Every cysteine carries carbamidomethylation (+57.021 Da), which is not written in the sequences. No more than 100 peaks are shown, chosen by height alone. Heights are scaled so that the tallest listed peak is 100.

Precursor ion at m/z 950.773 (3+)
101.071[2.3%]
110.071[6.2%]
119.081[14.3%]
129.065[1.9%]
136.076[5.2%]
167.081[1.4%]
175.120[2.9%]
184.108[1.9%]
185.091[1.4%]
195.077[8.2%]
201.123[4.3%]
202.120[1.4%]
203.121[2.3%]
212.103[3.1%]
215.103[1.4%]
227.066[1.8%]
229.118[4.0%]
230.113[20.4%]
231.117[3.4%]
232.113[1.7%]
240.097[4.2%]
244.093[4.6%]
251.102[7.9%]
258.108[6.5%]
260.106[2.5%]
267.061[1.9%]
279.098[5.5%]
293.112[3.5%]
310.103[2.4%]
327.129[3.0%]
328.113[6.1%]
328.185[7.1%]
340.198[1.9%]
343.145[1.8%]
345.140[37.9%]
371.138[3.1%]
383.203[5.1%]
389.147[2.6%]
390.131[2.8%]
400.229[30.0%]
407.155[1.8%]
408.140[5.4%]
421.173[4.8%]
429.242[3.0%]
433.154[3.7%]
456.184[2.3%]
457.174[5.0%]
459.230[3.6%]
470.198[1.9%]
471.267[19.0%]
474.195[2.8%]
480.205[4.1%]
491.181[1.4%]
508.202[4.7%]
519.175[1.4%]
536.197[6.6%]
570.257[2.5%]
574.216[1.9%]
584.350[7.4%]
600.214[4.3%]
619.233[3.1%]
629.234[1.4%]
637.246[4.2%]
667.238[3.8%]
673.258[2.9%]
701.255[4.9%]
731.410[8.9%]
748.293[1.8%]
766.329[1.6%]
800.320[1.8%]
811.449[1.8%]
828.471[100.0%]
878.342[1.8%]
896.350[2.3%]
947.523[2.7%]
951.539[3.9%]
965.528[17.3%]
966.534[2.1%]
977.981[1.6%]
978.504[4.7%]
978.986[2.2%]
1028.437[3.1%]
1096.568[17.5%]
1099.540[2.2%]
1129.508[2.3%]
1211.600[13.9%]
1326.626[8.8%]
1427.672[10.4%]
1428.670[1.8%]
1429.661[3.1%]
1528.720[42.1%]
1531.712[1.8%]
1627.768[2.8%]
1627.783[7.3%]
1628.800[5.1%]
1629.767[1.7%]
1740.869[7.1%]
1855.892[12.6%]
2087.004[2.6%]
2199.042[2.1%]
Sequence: TQDYEQMVDLVTTDDMHPFLAPAGR
Assignment confidence: 99%
PTMs: none; Molecular formula: C123H188N32O42S2; Theoretical neutral mass: 2849.3000 Da; Matched intensity: 82%; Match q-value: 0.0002; Precursor neutral mass: 2849.297 Da; Order not shown by the fragments: T1-Q2, Q6-M7, P22-G24
Peak assignments: y1 175.120, y4 400.229, y5 471.267, y6 584.350, y7 731.410, y8 828.471, y9 965.528, y10 1096.568, y11 1211.600, y12 1326.626, y13 1427.672, y14 1528.720, y15 1627.783, y16 1740.869, y17 1855.892, y18(2+) 977.981, b2 230.113, b3 345.140, b4 508.202, b5 637.246, b7 896.350, y4-NH3 383.203, y8-NH3 811.449, b2-H2O 212.103, b3-H2O 327.129, b3-NH3 328.113, b4-NH3 491.181, b5-H2O 619.233, b7-H2O 878.342, a2 202.120, a4 480.205, AG internal 129.065, VT internal 201.123, MV-CO internal 203.121, VD internal 215.103, DL internal 229.118, MV internal 231.117, QM-CO internal 232.113, EQ-H2O internal 240.097, QD internal 244.093, DY-CO internal 251.102, EQ internal 258.108, QM internal 260.106, DY internal 279.098, YE internal 293.112, VDL internal 328.185, EQM-H2O internal 371.138, EQM internal 389.147, DYE-H2O internal 390.131, QDY internal 407.155, DYE internal 408.140, YEQ internal 421.173, TTDD internal 433.154, MVDL internal 459.230, QDYE internal 536.197, imm Q 101.071, imm H 110.071, imm Y 136.076, y9 M+1 966.534, y13 M+1 1428.670, y15 M+1 1628.800

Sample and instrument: Recorded for this sample: material: cells. Peptides were produced with trypsin as the protease. Which instrument? Orbitrap Fusion Lumos.